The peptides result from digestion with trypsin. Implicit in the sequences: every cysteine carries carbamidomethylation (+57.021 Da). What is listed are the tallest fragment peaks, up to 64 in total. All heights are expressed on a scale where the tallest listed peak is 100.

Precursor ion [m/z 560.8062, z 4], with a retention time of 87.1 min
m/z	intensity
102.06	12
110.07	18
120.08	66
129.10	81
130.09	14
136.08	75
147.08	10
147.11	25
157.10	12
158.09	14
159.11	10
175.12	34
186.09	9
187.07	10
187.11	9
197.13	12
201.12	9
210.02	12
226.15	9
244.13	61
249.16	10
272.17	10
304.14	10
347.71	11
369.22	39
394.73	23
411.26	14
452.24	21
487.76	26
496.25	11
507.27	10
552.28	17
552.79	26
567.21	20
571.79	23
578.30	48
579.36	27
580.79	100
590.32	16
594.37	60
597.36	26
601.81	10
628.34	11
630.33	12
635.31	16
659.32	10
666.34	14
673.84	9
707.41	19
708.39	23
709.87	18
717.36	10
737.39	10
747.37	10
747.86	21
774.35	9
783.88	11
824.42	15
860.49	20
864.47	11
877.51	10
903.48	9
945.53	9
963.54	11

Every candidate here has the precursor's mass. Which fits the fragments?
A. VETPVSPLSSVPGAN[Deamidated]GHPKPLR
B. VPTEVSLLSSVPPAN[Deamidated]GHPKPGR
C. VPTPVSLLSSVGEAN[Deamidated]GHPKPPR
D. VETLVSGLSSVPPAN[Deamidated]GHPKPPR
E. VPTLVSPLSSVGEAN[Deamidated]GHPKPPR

Answer: E
A count of matched b and y ions gives 1 for A, 2 for B, 15 for C, 9 for D and 17 for E.

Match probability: 98%
Fragment annotation: 175.12 is y1+ | 272.17 is y2+ | 369.22 is y3+ | 249.16 is y4++ | 594.37 is y5+ | 394.73 is y7++ | 903.48 is y8+ | 452.24 is y8++ | 487.76 is y9++ | 552.28 is y10++ | 580.79 is y11++ | 630.33 is y12++ | 673.84 is y13++ | 717.36 is y14++ | 197.13 is b2+ | 411.26 is b4+ | 597.36 is b6+ | 158.09 is y1-NH3+ | 571.79 is y11-H2O++ | 579.36 is b6-H2O+ | 963.54 is b10-H2O+ | 244.13 is internal-SVG | 102.06 is imm. E | 110.07 is imm. H